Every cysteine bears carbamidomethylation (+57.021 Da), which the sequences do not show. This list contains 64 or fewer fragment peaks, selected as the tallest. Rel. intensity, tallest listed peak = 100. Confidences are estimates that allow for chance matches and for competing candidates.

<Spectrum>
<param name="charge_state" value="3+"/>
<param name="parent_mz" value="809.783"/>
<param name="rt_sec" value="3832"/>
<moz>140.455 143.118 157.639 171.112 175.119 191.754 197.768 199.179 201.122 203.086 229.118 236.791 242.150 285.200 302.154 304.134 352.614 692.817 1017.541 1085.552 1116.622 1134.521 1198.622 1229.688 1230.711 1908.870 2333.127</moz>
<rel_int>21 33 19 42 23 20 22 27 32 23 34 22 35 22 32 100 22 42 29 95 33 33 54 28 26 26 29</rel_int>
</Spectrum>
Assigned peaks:
1085.552	y10
1198.622	y11 +I
171.112	b2 +GL
242.150	b3 +A
1017.541	b10
1116.622	b11 +V
1229.688	b12 +L
143.118	a2
Ranking:
1) GLAIQHPATQVLIGTDSITNLHK: 90%
Calculated monoisotopic mass: 2426.3282 Da
Matched intensity: 38%
Bonds covered: 6 of 22
Protein match: Ubiquitin protein ligase E3 component n-recognin 4 (UBR4, A0AAA9TU63)
Location: 4793-4815
Protein's organism: Bos taurus
Neutral mass: 2426.327 Da
Order taken from the database: G1-L2, I4-Q10, G14-K23

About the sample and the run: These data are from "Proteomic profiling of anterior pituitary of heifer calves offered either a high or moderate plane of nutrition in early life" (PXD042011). The sample was prepared from Bos taurus. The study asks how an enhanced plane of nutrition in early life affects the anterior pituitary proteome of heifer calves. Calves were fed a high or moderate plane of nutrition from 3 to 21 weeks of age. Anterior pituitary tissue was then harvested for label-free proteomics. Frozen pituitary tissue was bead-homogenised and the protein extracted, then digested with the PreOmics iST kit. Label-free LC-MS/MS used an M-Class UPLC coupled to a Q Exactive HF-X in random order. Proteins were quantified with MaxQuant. Proteolysis: trypsin. Fragmentation type: HCD.